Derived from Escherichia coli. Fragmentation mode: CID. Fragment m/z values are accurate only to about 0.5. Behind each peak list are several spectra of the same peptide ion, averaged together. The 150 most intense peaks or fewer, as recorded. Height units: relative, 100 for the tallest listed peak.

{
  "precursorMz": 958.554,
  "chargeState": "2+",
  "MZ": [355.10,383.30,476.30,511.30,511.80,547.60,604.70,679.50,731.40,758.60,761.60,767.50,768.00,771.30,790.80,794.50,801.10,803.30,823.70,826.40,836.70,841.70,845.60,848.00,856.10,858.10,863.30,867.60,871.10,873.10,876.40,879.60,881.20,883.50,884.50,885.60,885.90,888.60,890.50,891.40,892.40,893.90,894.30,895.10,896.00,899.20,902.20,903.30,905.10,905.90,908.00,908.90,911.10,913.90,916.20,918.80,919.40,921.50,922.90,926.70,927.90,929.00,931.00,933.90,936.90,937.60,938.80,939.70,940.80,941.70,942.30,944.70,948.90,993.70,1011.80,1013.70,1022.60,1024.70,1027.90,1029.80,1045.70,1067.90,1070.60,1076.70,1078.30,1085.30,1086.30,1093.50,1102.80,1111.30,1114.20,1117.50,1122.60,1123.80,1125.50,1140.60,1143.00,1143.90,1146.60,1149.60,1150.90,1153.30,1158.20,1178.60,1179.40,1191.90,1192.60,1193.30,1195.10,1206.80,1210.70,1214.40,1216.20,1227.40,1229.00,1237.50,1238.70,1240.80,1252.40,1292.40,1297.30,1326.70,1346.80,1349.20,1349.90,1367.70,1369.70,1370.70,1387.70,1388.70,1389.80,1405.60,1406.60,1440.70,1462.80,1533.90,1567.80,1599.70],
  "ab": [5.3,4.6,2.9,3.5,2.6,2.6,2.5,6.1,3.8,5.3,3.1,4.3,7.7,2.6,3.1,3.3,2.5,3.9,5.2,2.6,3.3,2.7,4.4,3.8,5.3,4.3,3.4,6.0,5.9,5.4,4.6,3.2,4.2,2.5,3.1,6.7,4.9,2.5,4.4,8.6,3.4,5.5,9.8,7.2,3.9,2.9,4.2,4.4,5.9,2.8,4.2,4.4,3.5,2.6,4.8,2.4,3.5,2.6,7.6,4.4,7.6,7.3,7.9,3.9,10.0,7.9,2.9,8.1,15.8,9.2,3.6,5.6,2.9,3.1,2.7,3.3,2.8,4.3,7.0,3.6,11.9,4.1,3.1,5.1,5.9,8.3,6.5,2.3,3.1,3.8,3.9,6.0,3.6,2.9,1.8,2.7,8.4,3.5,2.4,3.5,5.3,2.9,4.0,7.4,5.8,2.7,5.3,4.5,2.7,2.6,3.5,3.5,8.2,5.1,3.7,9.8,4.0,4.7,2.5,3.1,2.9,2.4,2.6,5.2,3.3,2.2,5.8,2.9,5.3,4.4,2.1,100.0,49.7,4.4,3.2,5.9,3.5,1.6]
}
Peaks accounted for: [(355.10, "a4"), (511.30, "b5"), (894.30, "y9"), (1022.60, "b10"), (1237.50, "y12"), (1238.70, "y12 M+1"), (1369.70, "b13"), (1370.70, "b13 M+1"), (1405.60, "y14"), (1406.60, "y14 M+1"), (1440.70, "b14")]
First choice: LGVLKPAPFVFTVAGTNGK
Assignment confidence: almost certain
Next best: none found
Modifications: none | Backbone bonds with an ion: 5 of 18 | Protein: Dihydrofolate synthase/folylpolyglutamate synthase (folC, P08192)